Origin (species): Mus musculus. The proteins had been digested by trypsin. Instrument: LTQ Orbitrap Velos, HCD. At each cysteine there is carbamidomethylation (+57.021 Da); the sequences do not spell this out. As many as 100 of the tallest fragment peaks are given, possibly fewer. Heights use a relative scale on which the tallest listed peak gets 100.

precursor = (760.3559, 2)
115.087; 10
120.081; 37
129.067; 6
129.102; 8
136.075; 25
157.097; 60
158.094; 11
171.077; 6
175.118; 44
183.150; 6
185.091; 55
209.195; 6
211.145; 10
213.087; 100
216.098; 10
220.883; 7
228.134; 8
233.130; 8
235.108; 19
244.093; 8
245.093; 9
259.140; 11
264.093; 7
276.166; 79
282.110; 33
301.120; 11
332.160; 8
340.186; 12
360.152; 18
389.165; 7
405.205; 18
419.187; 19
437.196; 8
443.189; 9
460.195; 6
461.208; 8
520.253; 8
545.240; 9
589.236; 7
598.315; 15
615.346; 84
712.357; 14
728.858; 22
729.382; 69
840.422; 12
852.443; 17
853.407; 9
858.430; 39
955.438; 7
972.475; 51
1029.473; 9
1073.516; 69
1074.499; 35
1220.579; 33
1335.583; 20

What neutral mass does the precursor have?
1518.697 Da, obtained as 2 × (m/z − 1.00728).

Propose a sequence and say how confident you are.
  SPDFTNENPLETR: 99%

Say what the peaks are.
213.087 = int PD; 615.346 = y5; 276.166 = y2; 729.382 = y6; 1073.516 = y9; 157.097 = a2; 185.091 = b2; 972.475 = y8; 175.118 = y1; 858.430 = y7; 120.081 = imm F; 282.110 = b3-18; 1220.579 = y10; 405.205 = y3; 360.152 = int PDF; 598.315 = y5-17; 712.357 = y6-17; 340.186 = int PLE; 840.422 = y7-18; 158.094 = y1-17; 259.140 = y2-17; 211.145 = int PL; 216.098 = int TN; 244.093 = int NE; 955.438 = y8-17; 183.150 = int PL-28

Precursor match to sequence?
The m/z calculates to 760.3548, so the error is +1.4 ppm.

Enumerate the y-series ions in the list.
y1, y2, y3, y5, y6, y7, y8, y9 and y10.